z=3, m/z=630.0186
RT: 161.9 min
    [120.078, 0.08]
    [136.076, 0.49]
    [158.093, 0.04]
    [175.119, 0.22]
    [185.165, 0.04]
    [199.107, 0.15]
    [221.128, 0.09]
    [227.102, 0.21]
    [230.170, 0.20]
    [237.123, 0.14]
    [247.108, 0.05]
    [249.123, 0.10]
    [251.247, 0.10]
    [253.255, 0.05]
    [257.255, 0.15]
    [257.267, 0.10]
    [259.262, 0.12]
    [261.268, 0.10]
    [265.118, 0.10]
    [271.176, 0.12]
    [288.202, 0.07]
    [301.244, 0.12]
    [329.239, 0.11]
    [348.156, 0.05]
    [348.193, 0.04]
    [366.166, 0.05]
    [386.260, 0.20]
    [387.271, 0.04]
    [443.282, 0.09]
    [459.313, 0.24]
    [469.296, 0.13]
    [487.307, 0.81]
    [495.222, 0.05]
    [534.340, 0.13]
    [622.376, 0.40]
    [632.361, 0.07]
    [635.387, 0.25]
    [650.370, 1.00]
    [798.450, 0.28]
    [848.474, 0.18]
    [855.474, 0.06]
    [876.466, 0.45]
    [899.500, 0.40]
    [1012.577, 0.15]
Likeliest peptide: [TMT6plex]-VGTYPELTYTFVIR
Probability: 0.99
Modified residues: a TMT 6/10/11-plex tag on the N-terminus
Elemental formula: C87[13C]4H139N18[15N]O24
Calculated monoisotopic mass: 1887.0345 Da
Precursor error: -0.3 ppm
Intensity explained: 88%
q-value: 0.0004
Observed mass: 1887.034 Da
Peak identities:
y1	175.119
y2	288.202
y3	387.271
y4	534.340
y5	635.387
y6	798.450
y7	899.500
y8	1012.577
b1	329.239
b2	386.260
b3	487.307
b4	650.370
b6	876.466
y1-NH3	158.093
y2-NH3	271.176
b3-H2O	469.296
b4-H2O	632.361
a1	301.244
a3	459.313
a4	622.376
a6	848.474
int PE-CO	199.107
int TF-CO	221.128
int PE	227.102
int TY-CO	237.123
int TY-H2O	247.108
int TF	249.123
int TY	265.118
int TYT-H2O	348.156
int TFV	348.193
int TYT	366.166
Y immonium	136.076
tag ion	230.170

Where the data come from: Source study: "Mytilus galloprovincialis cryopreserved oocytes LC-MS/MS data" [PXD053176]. Organism of origin: Mytilus galloprovincialis. Conditions of this sample: material: oocytes; multiplexed conditions: seawater control, DMSO 1.5 M, ethylene glycol 1.5 M, each cryoprotectant with flash freezing or monitored slow freezing; fraction: 8. Digestion was done with trypsin. Tandem mass spectra were obtained on LTQ Orbitrap Elite.